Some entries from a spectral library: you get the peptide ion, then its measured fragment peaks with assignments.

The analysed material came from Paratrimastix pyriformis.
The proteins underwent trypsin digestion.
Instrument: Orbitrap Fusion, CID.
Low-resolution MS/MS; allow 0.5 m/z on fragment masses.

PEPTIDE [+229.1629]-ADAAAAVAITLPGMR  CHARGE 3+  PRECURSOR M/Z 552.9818
m/z: 175.2 | I: 1;
m/z: 252.7 | I: 1;
m/z: 286.1 | I: 3;
m/z: 319.3 | I: 2;
m/z: 350.7 | I: 8 b6²⁺;
m/z: 362.7 | I: 2;
m/z: 363.6 | I: 2;
m/z: 376.8 | I: 2;
m/z: 390.2 | I: 3;
m/z: 391.4 | I: 5;
m/z: 392.1 | I: 2;
m/z: 394.1 | I: 4;
m/z: 400.2 | I: 44 b7²⁺;
m/z: 422.0 | I: 2;
m/z: 426.5 | I: 4;
m/z: 430.0 | I: 5;
m/z: 434.9 | I: 3;
m/z: 435.7 | I: 51 b8²⁺;
m/z: 436.4 | I: 9;
m/z: 437.4 | I: 6;
m/z: 438.7 | I: 11;
m/z: 441.0 | I: 4;
m/z: 456.4 | I: 2;
m/z: 460.2 | I: 96 y4;
m/z: 461.2 | I: 11 y4 iso1;
m/z: 472.1 | I: 2;
m/z: 479.2 | I: 11 y9²⁺;
m/z: 480.0 | I: 2;
m/z: 489.4 | I: 2;
m/z: 490.4 | I: 4;
m/z: 492.3 | I: 49 b9²⁺;
m/z: 493.1 | I: 12;
m/z: 495.0 | I: 2;
m/z: 497.5 | I: 2;
m/z: 505.3 | I: 3;
m/z: 506.3 | I: 3;
m/z: 506.9 | I: 2;
m/z: 509.0 | I: 3;
m/z: 510.1 | I: 2;
m/z: 514.9 | I: 3 y10²⁺;
m/z: 522.8 | I: 2;
m/z: 528.1 | I: 1;
m/z: 532.3 | I: 2;
m/z: 533.8 | I: 17 b10-H2O²⁺;
m/z: 534.9 | I: 9;
m/z: 538.7 | I: 1;
m/z: 541.4 | I: 2;
m/z: 542.8 | I: 62 b10²⁺;
m/z: 543.5 | I: 8;
m/z: 544.4 | I: 2;
m/z: 546.8 | I: 20;
m/z: 561.9 | I: 2;
m/z: 573.4 | I: 35 y5;
m/z: 574.3 | I: 3 y5 iso1;
m/z: 583.3 | I: 2;
m/z: 585.6 | I: 2;
m/z: 589.6 | I: 7;
m/z: 590.5 | I: 100 b11-H2O²⁺;
m/z: 595.3 | I: 4;
m/z: 598.4 | I: 3;
m/z: 599.3 | I: 24 b11²⁺;
m/z: 600.5 | I: 2;
m/z: 603.1 | I: 3;
m/z: 629.1 | I: 5;
m/z: 629.7 | I: 2;
m/z: 648.1 | I: 4;
m/z: 656.7 | I: 2;
m/z: 668.3 | I: 5;
m/z: 670.4 | I: 3;
m/z: 671.2 | I: 2;
m/z: 673.7 | I: 5;
m/z: 674.4 | I: 45 y6;
m/z: 675.4 | I: 4 y6 iso1;
m/z: 699.6 | I: 3;
m/z: 700.4 | I: 16 b6;
m/z: 701.1 | I: 2;
m/z: 702.0 | I: 2;
m/z: 704.9 | I: 2;
m/z: 710.1 | I: 2;
m/z: 742.4 | I: 3;
m/z: 750.8 | I: 2;
m/z: 751.7 | I: 4;
m/z: 752.6 | I: 4;
m/z: 753.5 | I: 2;
m/z: 781.4 | I: 4;
m/z: 782.5 | I: 3;
m/z: 787.5 | I: 25 y7;
m/z: 788.6 | I: 6 y7 iso1;
m/z: 799.3 | I: 4;
m/z: 800.1 | I: 2;
m/z: 852.5 | I: 2;
m/z: 858.5 | I: 15 y8;
m/z: 859.4 | I: 3 y8 iso1;
m/z: 870.4 | I: 8 b8;
m/z: 873.5 | I: 3;
m/z: 874.6 | I: 3;
m/z: 875.5 | I: 2;
m/z: 876.3 | I: 3;
m/z: 933.4 | I: 2;
m/z: 1066.7 | I: 2
P(correct): 99%